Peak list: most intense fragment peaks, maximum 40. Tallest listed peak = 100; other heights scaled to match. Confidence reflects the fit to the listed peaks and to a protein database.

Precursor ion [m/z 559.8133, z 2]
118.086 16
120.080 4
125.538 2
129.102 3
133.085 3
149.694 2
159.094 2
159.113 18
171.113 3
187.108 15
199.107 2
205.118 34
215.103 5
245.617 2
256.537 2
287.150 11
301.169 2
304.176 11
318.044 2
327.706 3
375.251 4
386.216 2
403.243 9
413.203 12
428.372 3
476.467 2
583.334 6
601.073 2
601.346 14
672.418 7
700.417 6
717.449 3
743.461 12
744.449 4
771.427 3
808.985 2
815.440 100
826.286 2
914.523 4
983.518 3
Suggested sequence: FRVPTVDVSV
Confidence: firm, 99%
Not ruled out: none
Modified residues: none
Explained intensity: 77%
Backbone bonds with an ion: 7 of 9
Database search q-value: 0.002
Precursor neutral mass: 1117.612 Da
Residues whose order the peaks leave open: F1-R2, P4-T5
Fragment ions:
118.086 16 y1
120.080 4 immonium F
125.538 2 ?
129.102 3 ?
133.085 3 ?
149.694 2 ?
159.094 2 ?
159.113 18 ?
171.113 3 internal PT-CO
187.108 15 y2-H2O
199.107 2 internal PT
205.118 34 y2
215.103 5 internal VD
245.617 2 ?
256.537 2 ?
287.150 11 b2-NH3
301.169 2 ?
304.176 11 b2
318.044 2 ?
327.706 3 ?
375.251 4 a3
386.216 2 b3-NH3
403.243 9 b3
413.203 12 internal PTVD
428.372 3 ?
476.467 2 ?
583.334 6 b5-H2O
601.073 2 ?
601.346 14 b5
672.418 7 a6
700.417 6 b6
717.449 3 ?
743.461 12 ?
744.449 4 ?
771.427 3 ?
808.985 2 ?
815.440 100 b7
826.286 2 ?
914.523 4 ?
983.518 3 b9-H2O

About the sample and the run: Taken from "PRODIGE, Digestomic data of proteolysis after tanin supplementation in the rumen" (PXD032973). Sampled organism(s): Medicago x varia. Proteolytic digestion was not part of the sample preparation.